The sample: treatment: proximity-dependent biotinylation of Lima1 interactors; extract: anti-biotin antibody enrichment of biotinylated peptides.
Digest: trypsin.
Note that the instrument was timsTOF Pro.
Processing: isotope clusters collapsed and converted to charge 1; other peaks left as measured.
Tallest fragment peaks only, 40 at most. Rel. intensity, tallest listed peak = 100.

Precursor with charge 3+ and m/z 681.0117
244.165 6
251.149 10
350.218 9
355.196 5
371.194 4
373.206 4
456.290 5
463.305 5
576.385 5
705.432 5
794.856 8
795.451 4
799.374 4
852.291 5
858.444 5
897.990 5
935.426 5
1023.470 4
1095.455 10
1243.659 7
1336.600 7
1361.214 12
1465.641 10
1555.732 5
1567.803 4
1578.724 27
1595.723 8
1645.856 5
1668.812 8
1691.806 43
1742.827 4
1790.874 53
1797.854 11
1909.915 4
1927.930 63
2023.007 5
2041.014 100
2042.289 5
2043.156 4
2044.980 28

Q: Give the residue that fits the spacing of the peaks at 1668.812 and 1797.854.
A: Between the peaks lies a gap of 129.042, matching glutamate (E), for which the residue mass is 129.043.

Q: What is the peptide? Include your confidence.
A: IHVLLEQLC(cam)HYFDEPK 0.99

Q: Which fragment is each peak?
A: 244.17 y2, 373.21 y3, 935.43 y7, 1095.46 y8, 1336.60 y10, 1465.64 y11, 1578.72 y12, 1691.81 y13, 1790.87 y14, 1927.93 y15, 251.15 b2, 350.22 b3, 463.31 b4, 576.39 b5, 705.43 b6, 1243.66 b10, 1668.81 b13, 1797.85 b14, 355.20 y3-H2O, 1909.92 y15-H2O, 2041.01 p, 371.19 LEQ internal